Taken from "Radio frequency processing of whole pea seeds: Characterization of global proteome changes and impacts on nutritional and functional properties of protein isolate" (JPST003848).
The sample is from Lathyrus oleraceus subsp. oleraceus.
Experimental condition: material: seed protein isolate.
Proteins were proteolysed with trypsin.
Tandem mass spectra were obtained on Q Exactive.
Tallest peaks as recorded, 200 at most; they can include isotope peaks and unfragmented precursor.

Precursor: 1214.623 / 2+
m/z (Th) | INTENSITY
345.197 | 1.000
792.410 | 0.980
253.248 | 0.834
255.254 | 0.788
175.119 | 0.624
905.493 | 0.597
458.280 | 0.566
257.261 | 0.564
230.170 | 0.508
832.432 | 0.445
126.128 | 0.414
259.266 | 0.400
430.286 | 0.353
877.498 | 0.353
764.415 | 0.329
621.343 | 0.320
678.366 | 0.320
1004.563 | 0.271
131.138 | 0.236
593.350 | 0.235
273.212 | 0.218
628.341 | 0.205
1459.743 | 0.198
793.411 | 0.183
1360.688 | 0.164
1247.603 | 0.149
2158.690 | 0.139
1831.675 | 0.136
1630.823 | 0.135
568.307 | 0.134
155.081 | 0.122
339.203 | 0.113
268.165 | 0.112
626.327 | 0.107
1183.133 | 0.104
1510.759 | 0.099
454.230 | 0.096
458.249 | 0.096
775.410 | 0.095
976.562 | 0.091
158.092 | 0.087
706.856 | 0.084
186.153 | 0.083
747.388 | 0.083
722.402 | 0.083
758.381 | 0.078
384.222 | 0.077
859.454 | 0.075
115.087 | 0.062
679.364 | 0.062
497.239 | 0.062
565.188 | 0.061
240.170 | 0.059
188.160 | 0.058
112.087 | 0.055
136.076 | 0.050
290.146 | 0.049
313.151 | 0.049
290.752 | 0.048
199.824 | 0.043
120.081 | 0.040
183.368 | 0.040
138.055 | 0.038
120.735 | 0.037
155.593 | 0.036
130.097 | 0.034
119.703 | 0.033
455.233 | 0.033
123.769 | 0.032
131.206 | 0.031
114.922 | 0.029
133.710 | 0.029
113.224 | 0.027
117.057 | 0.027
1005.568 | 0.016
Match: (+229.16)-DLYGNIVLSGGSTM(+15.99)FPGIADR - 0.99
Chemical formula: C104[13C]4H171N26[15N]O34S; Calculated mass: 2427.2307 Da; Cleavages seen: 11 of 20; Measured neutral mass: 2427.231 Da; Order taken from the database: L8-M14, P16-A19
Annotation:
112.087 imm. R-NH3
120.081 imm. F
126.128 tag reporter
131.138 tag reporter
136.076 imm. Y
155.081 int(PG)
158.092 y(1)-NH3
175.119 y(1)
230.170 whole tag
268.165 int(PGI)
290.146 y(2)
339.203 int(PGIA)
345.197 b(1)
384.222 int(GNIV)
430.286 a(2)
454.230 int(PGIAD)
455.233 int(PGIAD) isotope
458.280 b(2)
593.350 a(3)
621.343 b(3)
628.341 y(6)
678.366 b(4)
679.364 b(4) isotope
758.381 y(7)-NH3
764.415 a(5)
775.410 y(7)
792.410 b(5)
793.411 b(5) isotope
877.498 a(6)
905.493 b(6)
976.562 a(7)
1004.563 b(7)
1005.568 b(7) isotope
1247.603 y(13)-CH4SO
1360.688 y(14)-CH4SO